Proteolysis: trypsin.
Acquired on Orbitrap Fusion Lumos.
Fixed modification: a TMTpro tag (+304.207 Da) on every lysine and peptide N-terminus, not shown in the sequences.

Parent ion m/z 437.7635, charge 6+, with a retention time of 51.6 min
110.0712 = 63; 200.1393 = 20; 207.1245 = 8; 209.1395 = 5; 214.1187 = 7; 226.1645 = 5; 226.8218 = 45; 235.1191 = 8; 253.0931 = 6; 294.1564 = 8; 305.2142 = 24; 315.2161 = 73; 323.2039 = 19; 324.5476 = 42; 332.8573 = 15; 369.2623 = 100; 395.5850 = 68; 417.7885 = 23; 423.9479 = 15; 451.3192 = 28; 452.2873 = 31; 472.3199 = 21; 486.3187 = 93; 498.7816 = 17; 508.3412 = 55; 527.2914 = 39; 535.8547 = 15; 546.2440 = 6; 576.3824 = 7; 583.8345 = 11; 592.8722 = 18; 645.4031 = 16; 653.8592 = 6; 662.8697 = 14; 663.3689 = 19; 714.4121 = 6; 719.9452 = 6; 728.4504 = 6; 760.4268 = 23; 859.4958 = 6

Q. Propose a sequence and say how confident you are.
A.
  KPHVNIGTIGHVDHGK (prob. 0.99)

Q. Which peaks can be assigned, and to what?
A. imm(H) (110.0712); internal-PH-28 (207.1245); internal-VN (214.1187); y1^2+ (226.1645); internal-PH (235.1191); internal-DH (253.0931); internal-GHV (294.1564); intact tag (305.2142); y3^2+ (323.2039); b3^3+ (324.5476); y6^3+ (332.8573); b1^2+ (369.2623); b5^3+ (395.5850); b2^2+ (417.7885); y1 (451.3192); b7^3+ (452.2873); b3^2+ (486.3187); y6^2+ (498.7816); y2 (508.3412); y7^2+ (527.2914); b4^2+ (535.8547); y8^2+ (583.8345); b5^2+ (592.8722); y3 (645.4031); y10-18^2+ (653.8592); y10^2+ (662.8697); y10^2+ 13C (663.3689); b8^2+ (728.4504); y4 (760.4268); y5 (859.4958)

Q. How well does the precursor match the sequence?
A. By calculation the m/z is 437.7637, which means an error of -0.4 ppm.

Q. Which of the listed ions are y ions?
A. y1, y2, y3, y4, y5, y6, y7, y8 and y10.

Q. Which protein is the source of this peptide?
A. Elongation factor Tu (tuf, Q6MJ00), residues 10 to 25.

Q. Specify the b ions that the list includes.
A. b1, b2, b3, b4, b5, b7 and b8.